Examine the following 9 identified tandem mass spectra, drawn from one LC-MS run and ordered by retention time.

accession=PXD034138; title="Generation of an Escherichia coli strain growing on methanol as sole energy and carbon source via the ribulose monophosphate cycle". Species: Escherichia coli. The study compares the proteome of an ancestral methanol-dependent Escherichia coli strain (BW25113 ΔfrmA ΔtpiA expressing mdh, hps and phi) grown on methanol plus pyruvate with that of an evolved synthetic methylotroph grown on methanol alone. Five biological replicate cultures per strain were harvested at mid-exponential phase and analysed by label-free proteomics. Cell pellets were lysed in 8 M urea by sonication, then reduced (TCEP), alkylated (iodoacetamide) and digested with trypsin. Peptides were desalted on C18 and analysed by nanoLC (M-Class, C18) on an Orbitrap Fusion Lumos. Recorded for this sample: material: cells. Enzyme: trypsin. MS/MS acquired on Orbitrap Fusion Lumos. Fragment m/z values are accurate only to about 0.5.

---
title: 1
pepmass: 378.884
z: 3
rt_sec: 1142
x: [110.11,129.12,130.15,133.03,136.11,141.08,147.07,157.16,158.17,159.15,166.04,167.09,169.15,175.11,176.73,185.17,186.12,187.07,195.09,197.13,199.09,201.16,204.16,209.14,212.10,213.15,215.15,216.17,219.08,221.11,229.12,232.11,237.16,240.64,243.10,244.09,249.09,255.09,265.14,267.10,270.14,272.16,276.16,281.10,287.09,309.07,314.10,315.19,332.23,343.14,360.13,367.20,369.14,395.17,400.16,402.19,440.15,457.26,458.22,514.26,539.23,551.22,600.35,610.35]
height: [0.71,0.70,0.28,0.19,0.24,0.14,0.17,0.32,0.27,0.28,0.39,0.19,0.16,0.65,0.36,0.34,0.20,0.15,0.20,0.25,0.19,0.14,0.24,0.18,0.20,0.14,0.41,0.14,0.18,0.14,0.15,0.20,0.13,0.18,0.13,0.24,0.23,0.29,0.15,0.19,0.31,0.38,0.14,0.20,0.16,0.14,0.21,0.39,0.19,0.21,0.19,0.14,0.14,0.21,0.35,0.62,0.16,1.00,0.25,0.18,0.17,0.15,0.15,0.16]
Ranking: {"ALKEHVPNAR": "95%"}
Share of listed intensity explained: 19%
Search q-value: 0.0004
Organism: Escherichia coli
Stretches of unproven order: A1-L2, K3-V6, N8-A9
Ions assigned:
175.11 → y1
360.13 → y3
457.26 → y4
185.17 → b2
110.11 → Imm-H
458.22 → y4 13C

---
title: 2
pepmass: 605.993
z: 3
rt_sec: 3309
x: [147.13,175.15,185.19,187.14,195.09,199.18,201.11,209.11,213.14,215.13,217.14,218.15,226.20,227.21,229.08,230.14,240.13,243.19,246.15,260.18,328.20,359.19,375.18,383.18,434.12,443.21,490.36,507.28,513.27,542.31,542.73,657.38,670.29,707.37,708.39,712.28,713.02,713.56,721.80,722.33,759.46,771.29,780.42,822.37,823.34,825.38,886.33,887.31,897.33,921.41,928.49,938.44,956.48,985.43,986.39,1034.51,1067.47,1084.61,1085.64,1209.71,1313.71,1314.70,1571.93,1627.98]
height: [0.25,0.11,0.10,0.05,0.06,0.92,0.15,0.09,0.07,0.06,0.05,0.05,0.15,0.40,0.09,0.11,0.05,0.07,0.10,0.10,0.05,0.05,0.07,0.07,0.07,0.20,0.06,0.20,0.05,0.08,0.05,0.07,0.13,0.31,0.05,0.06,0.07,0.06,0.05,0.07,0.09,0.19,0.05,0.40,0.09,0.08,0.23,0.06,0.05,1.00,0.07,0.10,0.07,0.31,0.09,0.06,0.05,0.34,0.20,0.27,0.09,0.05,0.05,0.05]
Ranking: {"MNKETQPIDRETLLK": "90%"}
Share of listed intensity explained: 19%
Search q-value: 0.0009
Organism: Escherichia coli
Stretches of unproven order: M1-N2, T5-Q6, P7-D9, R10-T12
Ions assigned:
147.13 → y1
260.18 → y2
187.14 → y3++
759.46 → y6
1084.61 → y9
542.73 → y9++
1313.71 → y11
657.38 → y11++
721.80 → y12++
246.15 → b2
243.19 → y2-NH3
713.02 → y12-H2O++
229.08 → b2-NH3
218.15 → a2
1085.64 → y9 13C
1314.70 → y11 13C

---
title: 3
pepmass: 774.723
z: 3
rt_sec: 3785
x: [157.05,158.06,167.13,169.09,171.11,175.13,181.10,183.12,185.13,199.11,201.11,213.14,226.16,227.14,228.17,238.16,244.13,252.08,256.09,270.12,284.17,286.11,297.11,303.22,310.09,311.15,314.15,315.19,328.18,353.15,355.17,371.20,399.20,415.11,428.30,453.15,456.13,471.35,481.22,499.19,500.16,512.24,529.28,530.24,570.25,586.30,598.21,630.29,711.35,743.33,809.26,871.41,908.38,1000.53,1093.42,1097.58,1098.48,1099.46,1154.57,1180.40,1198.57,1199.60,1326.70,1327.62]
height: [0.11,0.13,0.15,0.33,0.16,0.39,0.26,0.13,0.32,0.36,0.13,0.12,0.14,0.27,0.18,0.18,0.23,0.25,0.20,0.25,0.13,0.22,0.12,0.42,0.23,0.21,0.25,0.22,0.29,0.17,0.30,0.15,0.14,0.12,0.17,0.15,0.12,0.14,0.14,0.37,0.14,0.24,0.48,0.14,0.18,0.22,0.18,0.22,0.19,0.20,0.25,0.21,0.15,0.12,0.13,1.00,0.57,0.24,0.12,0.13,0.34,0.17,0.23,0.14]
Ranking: {"APTEPSAGGEVKTPEQLTPEQR": "99%"}
Share of listed intensity explained: 48%
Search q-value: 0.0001
Organism: Escherichia coli
Stretches of unproven order: A1-P2, P5-G8, G9-V11, P19-E20
Ions assigned:
175.13 → y1
303.22 → y2
529.28 → y4
630.29 → y5
743.33 → y6
871.41 → y7
1000.53 → y8
1097.58 → y9
1198.57 → y10
1326.70 → y11
169.09 → b2
270.12 → b3
399.20 → b4
711.35 → b8
499.19 → b11++
158.06 → y1-NH3
286.11 → y2-NH3
512.24 → y4-NH3
252.08 → b3-H2O
371.20 → a4
530.24 → y4 13C
1098.48 → y9 13C
1199.60 → y10 13C
1327.62 → y11 13C

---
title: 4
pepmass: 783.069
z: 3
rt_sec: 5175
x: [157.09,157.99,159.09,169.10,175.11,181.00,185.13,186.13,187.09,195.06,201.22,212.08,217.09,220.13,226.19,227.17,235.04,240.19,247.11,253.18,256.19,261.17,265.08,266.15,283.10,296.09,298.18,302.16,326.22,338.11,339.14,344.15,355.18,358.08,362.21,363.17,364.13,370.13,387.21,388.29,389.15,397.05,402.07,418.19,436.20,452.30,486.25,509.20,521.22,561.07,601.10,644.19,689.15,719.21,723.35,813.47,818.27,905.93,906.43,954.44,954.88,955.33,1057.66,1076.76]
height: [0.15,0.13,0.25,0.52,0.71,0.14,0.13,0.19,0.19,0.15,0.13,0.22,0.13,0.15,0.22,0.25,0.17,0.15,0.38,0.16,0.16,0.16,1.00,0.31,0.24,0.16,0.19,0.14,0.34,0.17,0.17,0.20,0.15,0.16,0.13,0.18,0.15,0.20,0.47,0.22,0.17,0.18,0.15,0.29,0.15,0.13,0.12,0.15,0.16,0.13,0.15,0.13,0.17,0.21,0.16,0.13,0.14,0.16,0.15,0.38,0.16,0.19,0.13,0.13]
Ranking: {"EYFPANYSAHGRPNIKDVLR": "85%"}
Share of listed intensity explained: 22%
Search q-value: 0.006
Organism: Escherichia coli
Stretches of unproven order: E1-P4, A5-N6, Y7-D17, V18-L19
Ions assigned:
175.11 → y1
387.21 → y3
813.47 → y14++
905.93 → y16++
157.09 → y1-H2O
265.08 → a2
954.44 → y8 or y17++

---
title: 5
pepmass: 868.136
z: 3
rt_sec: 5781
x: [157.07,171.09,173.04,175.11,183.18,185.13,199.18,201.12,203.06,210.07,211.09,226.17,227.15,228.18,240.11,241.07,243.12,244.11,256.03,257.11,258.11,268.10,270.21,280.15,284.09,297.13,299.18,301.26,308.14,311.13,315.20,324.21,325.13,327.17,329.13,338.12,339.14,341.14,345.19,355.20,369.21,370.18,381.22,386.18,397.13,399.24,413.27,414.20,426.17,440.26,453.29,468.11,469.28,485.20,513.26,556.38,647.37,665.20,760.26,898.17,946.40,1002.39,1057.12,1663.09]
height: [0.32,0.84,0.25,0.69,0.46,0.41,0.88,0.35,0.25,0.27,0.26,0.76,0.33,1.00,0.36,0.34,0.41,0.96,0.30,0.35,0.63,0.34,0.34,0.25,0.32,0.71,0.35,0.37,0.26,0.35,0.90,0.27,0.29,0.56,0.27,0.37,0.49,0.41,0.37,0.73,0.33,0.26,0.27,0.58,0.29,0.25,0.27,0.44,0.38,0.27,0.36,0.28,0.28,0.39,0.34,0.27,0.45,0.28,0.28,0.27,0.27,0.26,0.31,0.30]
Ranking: {"DKAVVVTSGTTSEVLLNKLNEEQK": "90%"}
Share of listed intensity explained: 21%
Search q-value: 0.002
Organism: Escherichia coli
Stretches of unproven order: D1-K2, V6-L16, N17-K18, N20-E21, E22-K24
Ions assigned:
203.06 → y3++
647.37 → y5
324.21 → y5++
760.26 → y6
1002.39 → y8
244.11 → b2
315.20 → b3
414.20 → b4
513.26 → b5
226.17 → b2-H2O
397.13 → b4-NH3
257.11 → y2-H2O or b5++

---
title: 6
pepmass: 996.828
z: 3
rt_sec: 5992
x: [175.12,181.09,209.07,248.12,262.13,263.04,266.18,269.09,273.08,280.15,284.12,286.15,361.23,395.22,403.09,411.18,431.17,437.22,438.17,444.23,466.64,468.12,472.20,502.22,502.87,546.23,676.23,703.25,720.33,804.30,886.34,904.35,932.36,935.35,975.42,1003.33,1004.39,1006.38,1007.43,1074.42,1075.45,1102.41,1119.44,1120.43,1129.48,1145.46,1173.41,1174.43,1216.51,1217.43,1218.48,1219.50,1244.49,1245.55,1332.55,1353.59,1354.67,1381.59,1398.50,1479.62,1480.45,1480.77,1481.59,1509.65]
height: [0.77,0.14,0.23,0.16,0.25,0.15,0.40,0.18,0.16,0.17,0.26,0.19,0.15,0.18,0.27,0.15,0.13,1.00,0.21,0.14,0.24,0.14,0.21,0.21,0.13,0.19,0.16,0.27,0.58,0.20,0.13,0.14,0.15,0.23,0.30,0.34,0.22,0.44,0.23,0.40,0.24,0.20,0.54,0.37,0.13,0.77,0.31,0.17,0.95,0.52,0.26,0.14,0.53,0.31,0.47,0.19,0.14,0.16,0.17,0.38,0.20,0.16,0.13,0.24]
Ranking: {"ERGEGFQQAVAAHKFNVLASQPADFDR": "99%"}
Share of listed intensity explained: 73%
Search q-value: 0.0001
Organism: Escherichia coli
Stretches of unproven order: E1-R2, G3-E4, G5-F6, S20-Q21, P22-D24, F25-D26
Ions assigned:
175.12 → y1
437.22 → y3
720.33 → y6
935.35 → y8
468.12 → y8++
1006.38 → y9
1119.44 → y10
1218.48 → y11
1332.55 → y12
1479.62 → y13
286.15 → b2
472.20 → b4
676.23 → b6
403.09 → b7++
932.36 → b8
466.64 → b8++
1003.33 → b9
502.22 → b9++
1102.41 → b10
1173.41 → b11
1244.49 → b12
1381.59 → b13
1509.65 → b14
886.34 → b16++
273.08 → y2-NH3
703.25 → y6-NH3
269.09 → b2-NH3
904.35 → a8
1074.42 → a10
1145.46 → a11
1216.51 → a12
804.30 → b7 or y14++
438.17 → y3 13C
1004.39 → b9 13C
1007.43 → y9 13C
1120.43 → y10 13C
1174.43 → b11 13C
1219.50 → y11 13C
1245.55 → b12 13C
1480.45 → y13 13C

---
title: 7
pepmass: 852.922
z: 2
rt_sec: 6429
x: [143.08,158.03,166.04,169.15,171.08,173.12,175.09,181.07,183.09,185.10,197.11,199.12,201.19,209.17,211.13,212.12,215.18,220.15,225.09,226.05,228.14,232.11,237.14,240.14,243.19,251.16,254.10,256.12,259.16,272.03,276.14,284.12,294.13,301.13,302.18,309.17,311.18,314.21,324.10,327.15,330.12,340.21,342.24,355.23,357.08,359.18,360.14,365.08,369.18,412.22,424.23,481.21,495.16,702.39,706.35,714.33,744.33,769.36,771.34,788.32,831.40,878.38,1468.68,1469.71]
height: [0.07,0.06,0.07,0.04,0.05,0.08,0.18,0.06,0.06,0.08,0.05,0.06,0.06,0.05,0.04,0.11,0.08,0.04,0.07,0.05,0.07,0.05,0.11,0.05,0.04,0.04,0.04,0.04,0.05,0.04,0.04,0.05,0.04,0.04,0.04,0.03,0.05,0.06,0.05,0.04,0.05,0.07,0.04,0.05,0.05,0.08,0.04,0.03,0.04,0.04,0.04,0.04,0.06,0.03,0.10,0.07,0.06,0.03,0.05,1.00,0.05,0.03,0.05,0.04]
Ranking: {"VHSEC(cam)LTGDALFSLR": "90%"}
Share of listed intensity explained: 15%
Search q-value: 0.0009
Organism: Escherichia coli
Stretches of unproven order: V1-H2, E4-T7, G8-D9, A10-L14
Ions assigned:
175.09 → y1
706.35 → y6
878.38 → y8
1468.68 → y13
237.14 → b2
324.10 → b3
158.03 → y1-NH3
209.17 → a2
1469.71 → y13 13C

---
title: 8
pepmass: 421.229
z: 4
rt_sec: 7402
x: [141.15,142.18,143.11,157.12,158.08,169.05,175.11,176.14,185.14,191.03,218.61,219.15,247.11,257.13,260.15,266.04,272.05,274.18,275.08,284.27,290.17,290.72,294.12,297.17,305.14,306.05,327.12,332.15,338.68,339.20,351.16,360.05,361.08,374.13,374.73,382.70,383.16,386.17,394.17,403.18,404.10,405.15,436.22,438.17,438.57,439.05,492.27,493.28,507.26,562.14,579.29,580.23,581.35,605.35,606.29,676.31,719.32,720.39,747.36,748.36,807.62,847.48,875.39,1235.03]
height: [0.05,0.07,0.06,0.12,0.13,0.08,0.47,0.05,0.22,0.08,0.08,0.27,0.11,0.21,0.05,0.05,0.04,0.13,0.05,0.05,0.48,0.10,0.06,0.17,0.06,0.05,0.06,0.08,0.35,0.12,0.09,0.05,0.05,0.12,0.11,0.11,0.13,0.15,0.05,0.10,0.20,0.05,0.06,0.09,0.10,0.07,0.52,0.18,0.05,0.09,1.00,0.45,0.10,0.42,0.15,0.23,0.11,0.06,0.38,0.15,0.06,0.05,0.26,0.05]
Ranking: {"RHGLDPAQMALAFVR": "99%"}
Share of listed intensity explained: 65%
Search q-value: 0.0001
Organism: Escherichia coli
Stretches of unproven order: R1-H2, L4-D5, P6-A7, M9-A10, A12-F13
Ions assigned:
175.11 → y1
274.18 → y2
492.27 → y4
247.11 → y4++
605.35 → y5
294.12 → b2
351.16 → b3
579.29 → b5
290.17 → b5++
747.36 → b7
374.13 → b7++
875.39 → b8
438.57 → b8++
157.12 → y1-H2O
158.08 → y1-NH3
257.13 → y2-NH3
403.18 → y3-H2O
436.22 → a4
338.68 → b6++ or y6++
676.31 → b6 or y6
493.28 → y4 13C
580.23 → b5 13C
606.29 → y5 13C
748.36 → b7 13C

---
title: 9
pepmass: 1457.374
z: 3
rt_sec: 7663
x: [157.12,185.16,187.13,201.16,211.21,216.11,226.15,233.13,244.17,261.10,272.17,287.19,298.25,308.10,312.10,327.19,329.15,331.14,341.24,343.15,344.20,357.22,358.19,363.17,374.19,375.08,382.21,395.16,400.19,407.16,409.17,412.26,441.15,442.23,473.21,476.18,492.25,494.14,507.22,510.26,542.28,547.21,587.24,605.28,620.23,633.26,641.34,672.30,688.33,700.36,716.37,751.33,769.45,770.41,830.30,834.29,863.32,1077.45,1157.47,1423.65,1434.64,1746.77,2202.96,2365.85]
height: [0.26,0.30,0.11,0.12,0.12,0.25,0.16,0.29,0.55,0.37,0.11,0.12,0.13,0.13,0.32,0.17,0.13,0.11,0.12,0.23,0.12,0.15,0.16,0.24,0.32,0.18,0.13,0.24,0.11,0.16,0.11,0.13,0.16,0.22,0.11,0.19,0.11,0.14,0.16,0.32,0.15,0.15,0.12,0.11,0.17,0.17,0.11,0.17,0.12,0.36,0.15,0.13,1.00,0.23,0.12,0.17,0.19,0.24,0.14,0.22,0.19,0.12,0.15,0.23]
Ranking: {"ALSQFMLDLHTEQHGYSENYVPYLVNQDTLYGTGQLPK": "90%"}
Share of listed intensity explained: 27%
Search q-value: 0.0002
Organism: Escherichia coli
Stretches of unproven order: A1-L2, M6-L9, H10-V25, N26-D28, T29-L30, G32-T33, G34-Q35, P37-K38
Ions assigned:
244.17 → y2
357.22 → y3
542.28 → y5
700.36 → y7
863.32 → y8
1077.45 → y10
1434.64 → y13
185.16 → b2
272.17 → b3
400.19 → b4
547.21 → b5
510.26 → b9++
226.15 → y2-H2O
382.21 → b4-H2O
157.12 → a2